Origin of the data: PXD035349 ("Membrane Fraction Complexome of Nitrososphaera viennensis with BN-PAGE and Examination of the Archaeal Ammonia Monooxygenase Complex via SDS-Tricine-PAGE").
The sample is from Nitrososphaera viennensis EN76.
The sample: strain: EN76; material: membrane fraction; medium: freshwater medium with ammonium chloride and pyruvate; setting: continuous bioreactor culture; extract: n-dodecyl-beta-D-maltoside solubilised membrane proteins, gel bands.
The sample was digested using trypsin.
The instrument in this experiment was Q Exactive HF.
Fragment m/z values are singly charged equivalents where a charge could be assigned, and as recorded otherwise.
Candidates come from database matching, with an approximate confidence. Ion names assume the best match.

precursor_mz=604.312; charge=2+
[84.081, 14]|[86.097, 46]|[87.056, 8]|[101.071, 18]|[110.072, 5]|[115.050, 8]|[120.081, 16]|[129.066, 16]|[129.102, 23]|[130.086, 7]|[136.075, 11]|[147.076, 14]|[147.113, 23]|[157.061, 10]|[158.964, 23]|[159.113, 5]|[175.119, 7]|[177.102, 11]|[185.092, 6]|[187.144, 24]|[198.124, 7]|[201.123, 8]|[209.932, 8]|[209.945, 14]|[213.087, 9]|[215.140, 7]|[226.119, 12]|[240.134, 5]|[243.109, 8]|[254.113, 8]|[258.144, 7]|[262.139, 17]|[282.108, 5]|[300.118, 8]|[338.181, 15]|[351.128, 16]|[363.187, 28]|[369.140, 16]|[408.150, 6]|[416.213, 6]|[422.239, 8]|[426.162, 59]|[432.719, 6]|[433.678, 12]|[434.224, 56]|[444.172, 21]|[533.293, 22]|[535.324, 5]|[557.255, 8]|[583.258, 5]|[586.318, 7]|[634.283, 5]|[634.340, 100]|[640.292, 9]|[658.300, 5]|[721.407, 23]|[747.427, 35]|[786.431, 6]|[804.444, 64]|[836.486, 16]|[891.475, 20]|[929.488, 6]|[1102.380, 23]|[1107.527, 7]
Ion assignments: 147.113 y1, 262.139 y2, 363.187 y3, 434.224 y4, 533.293 y5, 634.340 y6, 747.427 y7, 804.444 y8, 891.475 y9, 129.102 y1-H2O, 130.086 y1-NH3, 416.213 y4-H2O, 786.431 y8-H2O, 213.087 b2-NH3, 300.118 b3-NH3, 444.172 b5-NH3, 557.255 b6-NH3, 658.300 b7-NH3, 101.071 a1, 187.144 internal LT-CO, 201.123 internal TV, 215.140 internal LT, 240.134 internal SGL-H2O, 258.144 internal SGL, 84.081 imm K-NH3, 86.097 imm L/I
Suggested sequence: QTSSGLTVATDK
Confidence: confident, 99%
Backbone bonds with an ion: 9 of 11
Source protein: PEFG-CTERM sorting domain-containing protein (NVIE_013530, A0A060HPV9)
Residues: 28-39
Protein's organism: Nitrososphaera viennensis
Neutral mass: 1206.609 Da